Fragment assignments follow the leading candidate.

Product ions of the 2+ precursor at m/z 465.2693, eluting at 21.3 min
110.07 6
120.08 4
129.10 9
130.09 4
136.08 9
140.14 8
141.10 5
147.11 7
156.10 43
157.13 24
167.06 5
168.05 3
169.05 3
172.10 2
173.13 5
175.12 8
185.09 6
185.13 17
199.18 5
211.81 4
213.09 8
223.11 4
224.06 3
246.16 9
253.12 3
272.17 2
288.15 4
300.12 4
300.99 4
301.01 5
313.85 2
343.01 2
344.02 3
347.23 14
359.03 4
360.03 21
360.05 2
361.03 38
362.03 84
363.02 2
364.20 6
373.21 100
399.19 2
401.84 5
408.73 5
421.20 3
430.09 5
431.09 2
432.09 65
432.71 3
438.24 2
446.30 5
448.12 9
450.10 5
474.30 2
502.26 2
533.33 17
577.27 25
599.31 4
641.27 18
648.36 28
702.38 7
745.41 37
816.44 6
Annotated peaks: [(147.11, "y1"), (347.23, "y2"), (446.30, "y3"), (533.33, "y4"), (648.36, "y5"), (745.41, "y6"), (373.21, "y6²⁺"), (816.44, "y7"), (408.73, "y7²⁺"), (185.13, "b2"), (129.10, "y1-H2O"), (130.09, "y1-NH3"), (364.20, "y6-H2O²⁺"), (157.13, "a2"), (300.12, "int(PDS)"), (399.19, "int(PDSV)"), (599.31, "int(PDSVK[Lactyl])")]
Plausible peptides:
- IAPDSVK[Lactyl]K (high)
Formula: C41H72N10O14
Monoisotopic mass: 928.5229 Da
Precursor mass error: +1.2 ppm
Bonds covered: 7 of 7
From protein: Calponin (LOC113217625, A0A6J1TRS2)
Measured neutral mass: 928.524 Da
Order taken from the database: none

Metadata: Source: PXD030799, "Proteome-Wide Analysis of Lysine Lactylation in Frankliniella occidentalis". This sample is of Frankliniella sp. BIOUG14947-G11 origin. Whole thrips ground in liquid nitrogen, urea lysis, TCA precipitation, trypsin digestion, anti-L-lactyllysine antibody immunoaffinity enrichment; nanoLC reversed-phase C18, 60 min gradient, Orbitrap data-dependent MS/MS (HCD). Digested with trypsin. Fragmentation by HCD; spectra measured on Q Exactive HF.